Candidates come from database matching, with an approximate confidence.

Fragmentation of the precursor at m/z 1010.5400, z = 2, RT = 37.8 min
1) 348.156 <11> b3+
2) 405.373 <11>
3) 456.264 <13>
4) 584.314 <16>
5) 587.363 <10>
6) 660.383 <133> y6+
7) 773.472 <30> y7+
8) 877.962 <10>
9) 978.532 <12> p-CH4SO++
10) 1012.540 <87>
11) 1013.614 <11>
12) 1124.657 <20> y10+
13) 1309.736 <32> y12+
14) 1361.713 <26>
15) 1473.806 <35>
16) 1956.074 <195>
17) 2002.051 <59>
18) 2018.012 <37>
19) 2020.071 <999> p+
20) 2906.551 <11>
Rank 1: SLM[+15.9949]LSYNAITHLPAGIFR
Est. probability: 0.90
PTMs: oxidation on M3; Formula: C92H146N24O25S; Calculated monoisotopic mass: 2019.0612 Da; Precursor mass error: +2.1 ppm; Share of listed intensity explained: 70%; Protein: Carboxypeptidase N subunit 2 (CPN2, P22792); Protein positions: 317-334; Taxon: Homo sapiens; Precursor neutral mass: 2019.065 Da

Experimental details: organism=Homo sapiens. Digested with trypsin. These spectra were measured on maXis.